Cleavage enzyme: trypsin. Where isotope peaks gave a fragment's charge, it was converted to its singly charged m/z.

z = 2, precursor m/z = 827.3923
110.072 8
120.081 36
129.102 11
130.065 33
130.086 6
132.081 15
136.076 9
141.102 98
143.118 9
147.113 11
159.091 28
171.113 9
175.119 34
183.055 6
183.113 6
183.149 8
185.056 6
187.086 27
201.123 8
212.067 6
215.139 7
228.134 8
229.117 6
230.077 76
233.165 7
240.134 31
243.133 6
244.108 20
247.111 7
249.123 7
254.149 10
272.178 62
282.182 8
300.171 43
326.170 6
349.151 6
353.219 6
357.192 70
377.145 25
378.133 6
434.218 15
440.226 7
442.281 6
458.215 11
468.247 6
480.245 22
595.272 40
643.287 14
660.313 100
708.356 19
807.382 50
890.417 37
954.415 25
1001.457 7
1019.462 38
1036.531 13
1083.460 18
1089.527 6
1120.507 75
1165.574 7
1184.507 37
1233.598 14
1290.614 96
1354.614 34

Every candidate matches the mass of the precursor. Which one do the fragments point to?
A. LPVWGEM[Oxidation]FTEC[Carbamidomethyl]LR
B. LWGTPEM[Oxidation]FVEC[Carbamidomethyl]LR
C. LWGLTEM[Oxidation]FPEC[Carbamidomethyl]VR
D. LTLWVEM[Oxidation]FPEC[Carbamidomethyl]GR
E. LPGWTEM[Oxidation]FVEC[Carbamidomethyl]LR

(C)
b and y ion matches: 1 for A, 4 for B, 10 for C, 3 for D and 1 for E.

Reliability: high
Ion assignments: imm. F (120.081), imm. W (159.091), y1 (175.119), a2 (272.178), b2 (300.171), b3 (357.192), internal-TEM[Oxidation] (378.133), y3 (434.218), y5-NH3 (643.287), y5 (660.313), y6 (807.382), y7-CH4SO (890.417), y7 (954.415), y8-CH4SO (1019.462), y8 (1083.460), y9-CH4SO (1120.507), y9 (1184.507), y10-CH4SO (1233.598), y11-CH4SO (1290.614), y11 (1354.614)